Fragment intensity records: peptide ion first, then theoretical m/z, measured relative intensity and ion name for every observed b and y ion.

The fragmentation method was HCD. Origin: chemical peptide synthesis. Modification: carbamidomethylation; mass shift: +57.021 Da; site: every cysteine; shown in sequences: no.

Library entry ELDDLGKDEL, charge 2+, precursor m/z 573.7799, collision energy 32
132.102,46 y1
243.134,52 b2
358.161,9 b3
376.171,4 y3
473.188,5 b4
504.266,21 y4
561.288,100 y5
674.372,36 y6
771.388,5 b7
789.399,27 y7
886.415,11 b8
904.426,53 y8
1015.458,7 b9

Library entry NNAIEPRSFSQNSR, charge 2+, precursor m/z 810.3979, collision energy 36
175.119,15 y1
229.093,40 b2
262.151,4 y2
300.130,49 b3
376.194,1 y3
413.214,8 b4
504.252,2 y4
539.773,100 y9²⁺
542.257,2 b5
591.284,6 y5
604.294,2 y10²⁺
660.836,4 y11²⁺
696.355,4 y12²⁺
738.353,4 y6
753.376,5 y13²⁺
795.411,12 b7
825.385,14 y7
1029.511,2 b9
1244.602,2 b11

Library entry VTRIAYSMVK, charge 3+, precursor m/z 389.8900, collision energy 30
147.113,57 y1
201.123,5 b2
246.181,31 y2
357.224,14 b3
377.222,9 y3
464.254,28 y4
470.309,10 b4
484.273,9 y8²⁺
511.279,3 b9²⁺
534.797,100 y9²⁺
541.346,32 b5
627.317,14 y5
698.354,6 y6
704.409,5 b6
791.441,5 b7
811.438,4 y7
922.482,22 b8

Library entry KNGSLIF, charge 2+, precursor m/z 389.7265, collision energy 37
166.086,100 y1
194.103,1 b4²⁺
243.145,11 b2
279.170,2 y2
300.167,5 b3
387.199,5 b4
500.283,17 b5
613.367,1 b6

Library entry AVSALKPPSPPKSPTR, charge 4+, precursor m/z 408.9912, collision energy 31
171.113,15 b2
175.119,15 y1
187.113,2 y3²⁺
230.629,1 y4²⁺
258.145,3 b3
276.167,2 y2
329.182,1 b4
343.203,7 y6²⁺
355.201,3 y10³⁺
373.219,9 y3
391.730,35 y7²⁺
435.246,4 y8²⁺
459.273,2 y13³⁺
460.251,16 y4
483.772,13 y9²⁺
488.284,12 y14³⁺
521.307,2 y15³⁺
532.298,100 y10²⁺
570.361,5 b6
587.353,2 b12²⁺
588.346,9 y5
596.346,10 y11²⁺
652.888,2 y12²⁺
685.399,30 y6
688.406,2 y13²⁺
731.922,1 y14²⁺
782.452,11 y7
869.484,5 y8
966.537,7 y9
1063.589,4 y10

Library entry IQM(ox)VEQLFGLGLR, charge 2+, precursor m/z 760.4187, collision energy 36
175.119,24 y1
242.150,64 b2
288.203,3 y2
345.224,26 y3
389.185,32 b3
458.309,7 y4
488.254,3 b4
515.330,45 y5
617.296,4 b5
662.398,65 y6
745.355,1 b6
775.482,46 y7
903.541,63 y8
1032.584,100 y9
1131.652,71 y10
1278.688,12 y11